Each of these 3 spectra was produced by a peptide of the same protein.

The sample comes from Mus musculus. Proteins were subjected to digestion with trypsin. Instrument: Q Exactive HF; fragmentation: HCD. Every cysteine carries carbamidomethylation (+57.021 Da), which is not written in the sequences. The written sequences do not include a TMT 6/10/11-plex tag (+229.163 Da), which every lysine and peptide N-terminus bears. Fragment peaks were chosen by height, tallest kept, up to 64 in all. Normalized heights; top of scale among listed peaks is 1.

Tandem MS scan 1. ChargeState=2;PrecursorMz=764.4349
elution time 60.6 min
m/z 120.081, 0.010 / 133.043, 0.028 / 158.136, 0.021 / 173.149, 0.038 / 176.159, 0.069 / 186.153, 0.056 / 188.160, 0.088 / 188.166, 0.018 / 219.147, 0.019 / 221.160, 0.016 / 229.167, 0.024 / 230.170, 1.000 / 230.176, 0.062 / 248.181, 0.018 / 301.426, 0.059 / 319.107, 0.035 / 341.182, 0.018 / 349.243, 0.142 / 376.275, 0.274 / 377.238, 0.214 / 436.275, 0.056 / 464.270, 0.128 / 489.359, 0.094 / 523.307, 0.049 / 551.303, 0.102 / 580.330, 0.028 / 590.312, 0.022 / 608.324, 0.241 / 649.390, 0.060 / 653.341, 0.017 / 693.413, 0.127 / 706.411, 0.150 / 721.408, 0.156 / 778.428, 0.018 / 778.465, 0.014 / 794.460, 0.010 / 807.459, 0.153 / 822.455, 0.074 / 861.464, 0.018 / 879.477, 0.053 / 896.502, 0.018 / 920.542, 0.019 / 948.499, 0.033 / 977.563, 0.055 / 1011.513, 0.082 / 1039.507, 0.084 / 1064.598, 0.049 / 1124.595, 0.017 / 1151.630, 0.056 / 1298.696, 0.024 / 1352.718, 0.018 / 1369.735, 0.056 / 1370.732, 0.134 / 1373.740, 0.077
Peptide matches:
* FSSGITGCIK [near certain, 99%]
Ion assignments: [(120.081, "imm. F"), (133.043, "imm. C(cam)"), (230.170, "tag ion"), (319.107, "internal TGC"), (349.243, "a1"), (376.275, "y1"), (377.238, "b1"), (436.275, "a2"), (464.270, "b2"), (489.359, "y2"), (523.307, "a3"), (551.303, "b3"), (580.330, "a4"), (590.312, "b4-H2O"), (608.324, "b4"), (649.390, "y3"), (693.413, "a5"), (706.411, "y4"), (721.408, "b5"), (794.460, "a6"), (807.459, "y5"), (822.455, "b6"), (861.464, "b7-H2O"), (879.477, "b7"), (920.542, "y6"), (977.563, "y7"), (1011.513, "a8"), (1039.507, "b8"), (1064.598, "y8"), (1151.630, "y9")]

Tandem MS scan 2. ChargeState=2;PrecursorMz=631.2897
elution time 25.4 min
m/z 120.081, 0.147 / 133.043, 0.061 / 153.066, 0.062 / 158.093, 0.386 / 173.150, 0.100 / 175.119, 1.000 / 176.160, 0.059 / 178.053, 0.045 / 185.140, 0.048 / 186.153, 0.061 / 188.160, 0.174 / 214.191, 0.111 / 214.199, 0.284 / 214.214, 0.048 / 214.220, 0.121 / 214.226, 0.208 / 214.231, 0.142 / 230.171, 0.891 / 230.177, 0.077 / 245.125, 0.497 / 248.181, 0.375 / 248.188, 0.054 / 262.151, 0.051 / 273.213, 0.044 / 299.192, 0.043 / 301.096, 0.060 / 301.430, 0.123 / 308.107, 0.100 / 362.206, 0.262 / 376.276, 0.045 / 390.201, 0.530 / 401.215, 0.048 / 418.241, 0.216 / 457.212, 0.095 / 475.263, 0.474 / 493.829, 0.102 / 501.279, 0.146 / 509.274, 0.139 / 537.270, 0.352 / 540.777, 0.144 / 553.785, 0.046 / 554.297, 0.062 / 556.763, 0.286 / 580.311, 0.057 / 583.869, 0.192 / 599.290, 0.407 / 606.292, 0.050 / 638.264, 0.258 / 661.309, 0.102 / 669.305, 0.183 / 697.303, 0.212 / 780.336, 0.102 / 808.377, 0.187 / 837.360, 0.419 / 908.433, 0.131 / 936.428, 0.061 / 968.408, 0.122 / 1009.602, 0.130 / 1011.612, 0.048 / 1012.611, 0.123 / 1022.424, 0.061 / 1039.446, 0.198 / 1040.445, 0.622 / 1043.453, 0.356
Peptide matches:
* CFCM[Oxidation]GVSR [near certain, 99%]
Ion assignments: [(120.081, "imm. F"), (133.043, "imm. C(cam)"), (158.093, "y1-NH3"), (175.119, "y1"), (230.171, "tag ion"), (245.125, "y2-NH3"), (262.151, "y2"), (362.206, "a1"), (390.201, "b1"), (401.215, "y4-NH3"), (418.241, "y4"), (501.279, "y5-CH4SO"), (509.274, "a2"), (537.270, "b2"), (599.290, "precursor-CH4SO++"), (661.309, "y6-CH4SO"), (669.305, "a3"), (697.303, "b3"), (780.336, "b4-CH4SO"), (808.377, "y7-CH4SO"), (837.360, "b5-CH4SO"), (936.428, "b6-CH4SO")]

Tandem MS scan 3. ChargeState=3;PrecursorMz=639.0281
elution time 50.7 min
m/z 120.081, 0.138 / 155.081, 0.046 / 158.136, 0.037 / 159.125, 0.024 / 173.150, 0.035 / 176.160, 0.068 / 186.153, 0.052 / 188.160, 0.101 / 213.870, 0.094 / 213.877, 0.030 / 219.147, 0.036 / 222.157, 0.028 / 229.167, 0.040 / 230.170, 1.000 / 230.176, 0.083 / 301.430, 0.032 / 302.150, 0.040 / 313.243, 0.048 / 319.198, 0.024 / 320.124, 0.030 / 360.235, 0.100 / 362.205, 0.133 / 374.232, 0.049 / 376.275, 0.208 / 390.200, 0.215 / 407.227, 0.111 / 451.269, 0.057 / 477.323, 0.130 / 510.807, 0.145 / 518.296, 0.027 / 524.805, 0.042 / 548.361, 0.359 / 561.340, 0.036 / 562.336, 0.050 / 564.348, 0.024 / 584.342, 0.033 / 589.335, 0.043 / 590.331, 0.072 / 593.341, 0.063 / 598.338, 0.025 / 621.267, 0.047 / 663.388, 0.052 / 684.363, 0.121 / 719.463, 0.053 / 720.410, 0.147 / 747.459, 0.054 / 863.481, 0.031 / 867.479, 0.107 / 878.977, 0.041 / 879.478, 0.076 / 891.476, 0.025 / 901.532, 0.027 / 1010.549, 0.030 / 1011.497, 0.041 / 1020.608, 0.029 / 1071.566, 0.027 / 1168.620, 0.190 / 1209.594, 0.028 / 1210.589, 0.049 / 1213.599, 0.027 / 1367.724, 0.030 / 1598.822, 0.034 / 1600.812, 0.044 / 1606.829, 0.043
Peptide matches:
* CKPGFFGDATK [near certain, 99%]
Ion assignments: [(120.081, "imm. F"), (155.081, "internal PG"), (230.170, "tag ion"), (302.150, "internal PGF"), (320.124, "internal FGD"), (362.205, "a1"), (374.232, "b2++"), (376.275, "y1"), (390.200, "b1"), (451.269, "b4++"), (477.323, "y2"), (524.805, "b5++"), (548.361, "y3"), (589.335, "b6-H2O++"), (598.338, "b6++"), (621.267, "internal PGFFGD"), (663.388, "y4"), (684.363, "b8++"), (719.463, "a2"), (720.410, "y5"), (747.459, "b2"), (867.479, "y6"), (901.532, "b4"), (1071.566, "y8"), (1168.620, "y9"), (1367.724, "b8")]

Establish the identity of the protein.
Basement membrane-specific heparan sulfate proteoglycan core protein (Hspg2, Q05793).